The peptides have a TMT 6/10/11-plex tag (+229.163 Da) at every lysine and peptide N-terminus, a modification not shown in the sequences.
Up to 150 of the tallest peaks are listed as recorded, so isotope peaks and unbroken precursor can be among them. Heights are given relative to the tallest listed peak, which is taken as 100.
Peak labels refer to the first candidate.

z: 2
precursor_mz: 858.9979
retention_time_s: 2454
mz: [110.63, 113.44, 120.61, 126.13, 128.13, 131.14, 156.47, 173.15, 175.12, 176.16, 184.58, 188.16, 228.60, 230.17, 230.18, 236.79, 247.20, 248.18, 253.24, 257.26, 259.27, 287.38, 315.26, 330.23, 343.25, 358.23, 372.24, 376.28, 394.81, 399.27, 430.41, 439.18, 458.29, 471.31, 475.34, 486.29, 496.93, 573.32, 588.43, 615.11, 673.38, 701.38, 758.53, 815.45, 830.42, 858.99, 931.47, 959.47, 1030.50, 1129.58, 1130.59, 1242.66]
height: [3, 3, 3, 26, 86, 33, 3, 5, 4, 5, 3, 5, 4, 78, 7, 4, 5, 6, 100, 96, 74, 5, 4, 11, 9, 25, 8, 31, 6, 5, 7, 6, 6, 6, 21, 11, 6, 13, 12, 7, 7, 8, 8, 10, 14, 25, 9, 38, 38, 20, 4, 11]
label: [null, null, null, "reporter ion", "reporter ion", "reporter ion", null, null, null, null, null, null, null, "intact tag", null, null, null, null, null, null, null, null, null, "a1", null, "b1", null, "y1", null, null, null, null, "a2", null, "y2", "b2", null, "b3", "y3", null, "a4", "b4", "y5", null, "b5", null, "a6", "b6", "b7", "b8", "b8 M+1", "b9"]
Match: QQSQEEAVIVK
Chance of being right: 0.99
Modified residues: only the fixed ones; Elemental formula: C69[13C]8H131N17[15N]2O24; Theoretical neutral mass: 1715.9823 Da; Bonds covered: 10 of 10; From protein: Cupin type-1 domain-containing protein (KIW84_056028, A0A9D4X1R0); Protein positions: 216-226; Species: Pisum sativum; Observed mass: 1715.981 Da; Order not shown by the fragments: none

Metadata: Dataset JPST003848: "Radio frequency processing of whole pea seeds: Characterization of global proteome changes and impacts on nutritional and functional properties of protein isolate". Taxon: Lathyrus oleraceus subsp. oleraceus. Conditions of this sample: material: seed protein isolate. The protein sample was treated with trypsin for digestion. Note that the instrument was Q Exactive.